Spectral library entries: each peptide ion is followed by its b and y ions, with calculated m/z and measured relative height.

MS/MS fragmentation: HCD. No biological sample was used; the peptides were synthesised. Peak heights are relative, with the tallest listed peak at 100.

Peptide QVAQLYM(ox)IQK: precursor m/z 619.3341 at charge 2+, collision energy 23
  peak 147.113 19 <y1>
  peak 228.134 41 <b2>
  peak 275.171 11 <y2>
  peak 299.171 27 <b3>
  peak 388.255 12 <y3>
  peak 427.230 7 <b4>
  peak 470.252 13 <y7^2+>
  peak 505.771 16 <y8^2+>
  peak 535.291 24 <y4>
  peak 540.314 6 <b5>
  peak 555.305 2 <y9^2+>
  peak 698.354 74 <y5>
  peak 703.377 2 <b6>
  peak 811.438 66 <y6>
  peak 850.413 2 <b7>
  peak 939.497 30 <y7>
  peak 963.497 3 <b8>
  peak 1010.534 100 <y8>
  peak 1091.555 5 <b9>
  peak 1109.602 6 <y9>

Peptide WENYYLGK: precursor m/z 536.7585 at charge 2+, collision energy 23
  peak 147.113 3 <y1>
  peak 204.134 22 <y2>
  peak 316.129 42 <b2>
  peak 317.218 12 <y3>
  peak 430.172 5 <b3>
  peak 480.282 10 <y4>
  peak 593.235 2 <b4>
  peak 643.345 14 <y5>
  peak 756.299 2 <b5>
  peak 757.388 100 <y6>
  peak 869.383 5 <b6>
  peak 886.430 52 <y7>
  peak 926.404 2 <b7>

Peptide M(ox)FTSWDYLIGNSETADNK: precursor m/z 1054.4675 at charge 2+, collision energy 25
  peak 261.156 4 <y2>
  peak 295.111 29 <b2>
  peak 376.183 10 <y3>
  peak 396.159 19 <b3>
  peak 447.220 7 <y4>
  peak 483.191 5 <b4>
  peak 548.267 13 <y5>
  peak 677.310 5 <y6>
  peak 764.342 12 <y7>
  peak 784.297 10 <b6>
  peak 878.385 10 <y8>
  peak 935.406 100 <y9>
  peak 1048.491 47 <y10>
  peak 1060.444 11 <b8>
  peak 1161.575 26 <y11>
  peak 1173.529 13 <b9>
  peak 1324.638 23 <y12>
  peak 1439.665 25 <y13>
  peak 1625.744 15 <y14>
  peak 1712.776 10 <y15>
  peak 1813.824 5 <y16>

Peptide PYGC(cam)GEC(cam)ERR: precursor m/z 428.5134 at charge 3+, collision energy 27
  peak 166.114 3 <y2^2+>
  peak 175.119 3 <y1>
  peak 261.123 4 <b2>
  peak 310.650 3 <y4^2+>
  peak 318.145 1 <b3>
  peak 331.220 4 <y2>
  peak 403.682 2 <y6^2+>
  peak 483.698 4 <y7^2+>
  peak 512.208 76 <y8^2+>
  peak 535.197 1 <b5>
  peak 555.211 1 <b9^2+>
  peak 593.740 100 <y9^2+>
  peak 620.293 1 <y4>

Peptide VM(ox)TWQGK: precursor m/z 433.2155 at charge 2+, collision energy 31
  peak 147.113 11 <y1>
  peak 204.134 36 <y2>
  peak 247.111 31 <b2>
  peak 332.193 49 <y3>
  peak 348.159 7 <b3>
  peak 383.681 7 <y6^2+>
  peak 518.272 41 <y4>
  peak 534.238 1 <b4>
  peak 619.320 100 <y5>
  peak 766.355 54 <y6>

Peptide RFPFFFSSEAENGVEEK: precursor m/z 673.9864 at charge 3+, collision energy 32
  peak 147.113 24 <y1>
  peak 276.155 11 <y2>
  peak 304.177 8 <b2>
  peak 405.198 16 <y3>
  peak 421.721 13 <b6^2+>
  peak 504.266 4 <y4>
  peak 548.298 49 <b4>
  peak 561.288 29 <y5>
  peak 675.331 29 <y6>
  peak 695.366 100 <b5>
  peak 804.373 31 <y7>
  peak 842.435 34 <b6>
  peak 875.411 57 <y8>
  peak 929.467 16 <b7>
  peak 1004.453 13 <y9>
  peak 1016.499 12 <b8>
  peak 1091.485 16 <y10>
  peak 1145.542 9 <b9>
  peak 1178.517 13 <y11>

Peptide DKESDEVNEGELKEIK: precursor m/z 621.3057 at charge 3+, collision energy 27
  peak 147.113 28 <y1>
  peak 244.129 25 <b2>
  peak 260.197 50 <y2>
  peak 315.713 7 <y5^2+>
  peak 373.172 21 <b3>
  peak 389.239 8 <y3>
  peak 408.745 18 <y7^2+>
  peak 459.196 3 <b8^2+>
  peak 460.204 4 <b4>
  peak 473.266 11 <y8^2+>
  peak 517.334 10 <y4>
  peak 523.717 4 <b9^2+>
  peak 530.288 25 <y9^2+>
  peak 575.231 13 <b5>
  peak 579.822 8 <y10^2+>
  peak 630.419 8 <y5>
  peak 644.343 20 <y11^2+>
  peak 701.857 8 <y12^2+>
  peak 704.273 25 <b6>
  peak 737.339 9 <b13^2+>
  peak 745.373 55 <y13^2+>
  peak 759.461 6 <y6>
  peak 801.860 51 <b14^2+>
  peak 803.342 24 <b7>
  peak 809.894 100 <y14^2+>
  peak 816.483 26 <y7>
  peak 858.402 18 <b15^2+>
  peak 917.385 8 <b8>
  peak 945.525 16 <y8>
  peak 1059.568 18 <y9>
  peak 1345.575 5 <b12>

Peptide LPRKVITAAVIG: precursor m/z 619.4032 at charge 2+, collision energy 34
  peak 189.123 29 <y2>
  peak 211.144 2 <b2>
  peak 288.192 2 <y3>
  peak 354.250 2 <b6^2+>
  peak 367.245 3 <b3>
  peak 404.774 5 <b7^2+>
  peak 440.292 17 <b8^2+>
  peak 475.811 100 <b9^2+>
  peak 495.340 2 <b4>
  peak 525.345 69 <b10^2+>
  peak 581.887 6 <b11^2+>
  peak 594.409 10 <b5>
  peak 707.493 14 <b6>
  peak 808.540 5 <b7>
  peak 879.577 9 <b8>
  peak 950.615 32 <b9>
  peak 1049.683 37 <b10>

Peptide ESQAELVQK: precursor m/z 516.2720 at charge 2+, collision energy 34
  peak 147.113 37 <y1>
  peak 217.082 8 <b2>
  peak 275.171 65 <y2>
  peak 344.205 1 <y6^2+>
  peak 345.140 4 <b3>
  peak 374.240 58 <y3>
  peak 408.235 2 <y7^2+>
  peak 416.178 4 <b4>
  peak 451.751 1 <y8^2+>
  peak 487.324 64 <y4>
  peak 545.220 2 <b5>
  peak 616.366 59 <y5>
  peak 658.304 1 <b6>
  peak 687.404 100 <y6>
  peak 757.373 1 <b7>
  peak 815.462 12 <y7>
  peak 902.494 6 <y8>